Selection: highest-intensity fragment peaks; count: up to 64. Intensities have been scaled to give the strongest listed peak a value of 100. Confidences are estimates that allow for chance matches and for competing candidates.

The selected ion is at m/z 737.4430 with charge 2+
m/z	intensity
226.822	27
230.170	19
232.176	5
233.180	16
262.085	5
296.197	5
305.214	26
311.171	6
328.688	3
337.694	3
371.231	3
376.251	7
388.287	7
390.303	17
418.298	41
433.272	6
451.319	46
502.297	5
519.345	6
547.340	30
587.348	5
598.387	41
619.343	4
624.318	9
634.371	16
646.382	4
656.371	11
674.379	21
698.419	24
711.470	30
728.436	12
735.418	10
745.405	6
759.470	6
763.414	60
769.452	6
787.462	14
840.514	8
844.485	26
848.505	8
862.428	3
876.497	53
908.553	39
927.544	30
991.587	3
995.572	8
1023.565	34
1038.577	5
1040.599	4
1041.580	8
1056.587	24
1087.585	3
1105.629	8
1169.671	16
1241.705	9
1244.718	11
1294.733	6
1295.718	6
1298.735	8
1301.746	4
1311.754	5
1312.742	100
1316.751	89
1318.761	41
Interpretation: (+304.21)-LESELFK(+304.21) (confidence 50%); or (+304.21)-IESELFK(+304.21) (confidence 50%)
I/L variants: identical fragment masses.
Neutral mass: 1472.871 Da
Fragment annotation (first sequence): 763.414: b4 | 876.497: b5 | 451.319: y1 | 598.387: y2 | 418.298: b1 | 1023.565: b6 | 711.470: y3 | 547.340: b2 | 927.544: y5 | 305.214: intact tag | 1056.587: y6 | 390.303: a1 | 634.371: b3 | 728.436: precursor-18^2+ | 735.418: a4 | 848.505: a5 | 995.572: a6 | 840.514: y4 | 519.345: a2 | 745.405: b4-18 | 1038.577: y6-18
Further peaks fit a co-eluting peptide: (+304.21)-AGPGSLGPVNM(+15.99)PIPVVIDR/3 at m/z 737.08, with 433.272: b2 | 502.297: y4 | 587.348: b4 | 674.379: b5 | 698.419: y6 | 787.462: b6 | 844.485: b7 | 908.553: y8 | 1040.599: b9

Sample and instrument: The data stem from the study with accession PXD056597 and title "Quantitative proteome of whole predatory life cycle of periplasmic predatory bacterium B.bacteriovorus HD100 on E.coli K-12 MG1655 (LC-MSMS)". Species sampled: Bdellovibrio bacteriovorus HD100. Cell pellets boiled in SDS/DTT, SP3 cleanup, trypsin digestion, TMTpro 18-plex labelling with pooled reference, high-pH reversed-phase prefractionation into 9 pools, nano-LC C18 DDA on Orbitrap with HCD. Recorded for this sample: strain: HD100 and K-12 MG1655; material: cell pellet; genotype: wild type; medium: Ca/HEPES buffer. Cleaved with trypsin. MS used: Orbitrap Fusion Lumos.